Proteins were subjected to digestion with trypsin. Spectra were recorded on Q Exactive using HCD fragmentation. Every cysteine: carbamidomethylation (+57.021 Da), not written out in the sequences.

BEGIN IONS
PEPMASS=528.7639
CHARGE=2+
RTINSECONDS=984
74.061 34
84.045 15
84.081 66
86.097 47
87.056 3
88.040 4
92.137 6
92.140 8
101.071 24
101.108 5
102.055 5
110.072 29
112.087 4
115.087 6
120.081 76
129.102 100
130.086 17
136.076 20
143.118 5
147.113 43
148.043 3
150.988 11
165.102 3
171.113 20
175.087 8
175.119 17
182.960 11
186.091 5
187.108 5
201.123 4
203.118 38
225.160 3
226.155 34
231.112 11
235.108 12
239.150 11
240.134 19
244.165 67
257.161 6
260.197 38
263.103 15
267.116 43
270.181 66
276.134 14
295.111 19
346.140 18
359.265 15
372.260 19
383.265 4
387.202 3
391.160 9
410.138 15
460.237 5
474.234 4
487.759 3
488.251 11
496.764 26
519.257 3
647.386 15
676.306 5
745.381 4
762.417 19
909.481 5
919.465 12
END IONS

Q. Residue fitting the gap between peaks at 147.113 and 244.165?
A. The two peaks differ by 97.052; this matches proline (P), residue mass 97.053.

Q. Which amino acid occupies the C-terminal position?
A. Residue: lysine (K).

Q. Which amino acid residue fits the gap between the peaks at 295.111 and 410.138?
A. The spacing comes out at 115.027. That corresponds to aspartate (D), residue mass 115.027.

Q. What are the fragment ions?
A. 84.045 Imm-Q-NH3; 84.081 Imm-K-NH3; 88.040 Imm-D; 101.071 Imm-Q; 101.108 Imm-K; 120.081 Imm-F; 129.102 y1-H2O; 130.086 y1-NH3; 147.113 y1; 226.155 y2-H2O; 231.112 b2-CH4SO; 244.165 y2; 267.116 a2; 295.111 b2; 346.140 b3-CH4SO; 372.260 y3; 391.160 int DFQ; 410.138 b3; 496.764 prec-CH4SO++; 519.257 int DFQK; 647.386 y5; 745.381 y6-NH3; 762.417 y6; 909.481 y7

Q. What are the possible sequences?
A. M[Oxidation]FDFQKPK
Est. probability: 0.99

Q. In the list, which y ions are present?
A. y1, y2, y3, y5, y6 and y7.

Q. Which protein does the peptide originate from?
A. DNA-directed RNA polymerase subunit alpha (rpoA, C7GCX5), residues 1 to 8.